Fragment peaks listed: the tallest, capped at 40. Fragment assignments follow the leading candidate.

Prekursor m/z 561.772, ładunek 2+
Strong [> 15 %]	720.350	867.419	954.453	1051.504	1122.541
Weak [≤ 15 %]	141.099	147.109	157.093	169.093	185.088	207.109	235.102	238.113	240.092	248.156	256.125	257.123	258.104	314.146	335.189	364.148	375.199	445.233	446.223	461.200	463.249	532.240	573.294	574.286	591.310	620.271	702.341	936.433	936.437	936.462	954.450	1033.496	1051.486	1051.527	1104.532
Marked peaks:
m/z 248.16: y2 +TK
m/z 335.19: y3 +S
m/z 463.25: y4 +Q
m/z 591.31: y5 +Q
m/z 720.35: y6 +E
m/z 867.42: y7 +F
m/z 954.45: y8 +S
m/z 1051.50: y9 +P
m/z 256.13: b3 +APS
m/z 532.24: b5 +FE
m/z 445.23: y4-H2O
m/z 446.22: y4-NH3
m/z 573.29: y5-H2O
m/z 574.29: y5-NH3
m/z 702.34: y6-H2O
m/z 936.44: y8-H2O
m/z 1033.50: y9-H2O
m/z 1122.54: parent
m/z 257.12: internal QQ
m/z 364.15: internal SFE
m/z 461.20: internal PSFE
Proposed peptides:
- APSFEQQSTK: very strong
Modifications: none | Formula: C48H75N13O18 | Monoisotopic mass: 1121.5353 Da | Backbone bonds with an ion: 8 of 9 | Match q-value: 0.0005 | From protein: ATP synthase subunit beta (atpD, P55988) | Precursor neutral mass: 1121.529 Da | Order taken from the database: T9-K10

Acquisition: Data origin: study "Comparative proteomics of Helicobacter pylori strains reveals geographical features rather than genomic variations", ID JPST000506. The sample: organism: Helicobacter pylori. Protease: trypsin.